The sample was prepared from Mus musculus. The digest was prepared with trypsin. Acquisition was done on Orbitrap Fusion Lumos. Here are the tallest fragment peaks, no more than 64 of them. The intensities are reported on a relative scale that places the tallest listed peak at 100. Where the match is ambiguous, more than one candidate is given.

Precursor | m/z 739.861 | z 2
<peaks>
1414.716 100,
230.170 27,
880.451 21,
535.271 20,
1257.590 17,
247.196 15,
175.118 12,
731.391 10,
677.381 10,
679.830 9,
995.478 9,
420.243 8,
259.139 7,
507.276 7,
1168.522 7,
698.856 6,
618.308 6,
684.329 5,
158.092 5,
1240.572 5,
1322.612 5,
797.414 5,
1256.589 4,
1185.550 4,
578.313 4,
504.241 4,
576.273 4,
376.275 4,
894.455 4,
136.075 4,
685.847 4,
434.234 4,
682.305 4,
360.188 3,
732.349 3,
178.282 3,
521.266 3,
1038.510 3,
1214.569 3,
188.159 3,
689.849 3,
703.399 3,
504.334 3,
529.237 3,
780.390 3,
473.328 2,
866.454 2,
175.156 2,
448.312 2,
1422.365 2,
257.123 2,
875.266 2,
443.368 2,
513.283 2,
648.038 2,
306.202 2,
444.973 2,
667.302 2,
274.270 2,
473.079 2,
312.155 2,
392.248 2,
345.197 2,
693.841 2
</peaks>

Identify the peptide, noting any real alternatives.
(+229.16)-W(+3.99)DM(+15.99)IYSGTTR
Reliability: 90%

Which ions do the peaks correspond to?
136.075 immonium Y; 158.092 y1-NH3; 175.118 y1; 230.170 cleaved tag; 259.139 y2-NH3; 360.188 y3-NH3; 392.248 a1; 420.243 b1; 434.234 y4; 504.241 y5-NH3; 507.276 a2; 521.266 y5; 535.271 b2; 618.308 b3-CH4SO; 667.302 y6-NH3; 682.305 b3; 684.329 y6; 731.391 b4-CH4SO; 780.390 y7-NH3; 797.414 y7; 880.451 y8-CH4SO; 894.455 b5-CH4SO; 995.478 y9-CH4SO; 1038.510 b7-CH4SO; 1185.550 b8-H2O

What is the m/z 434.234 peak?
m/z 434.234, ion y4, the last 4 residues (GTTR), charge 1+.

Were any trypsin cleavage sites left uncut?
No.

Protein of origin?
Fibronectin type-III domain-containing protein 3A (Fndc3a, Q8BX90), residues 612 to 621.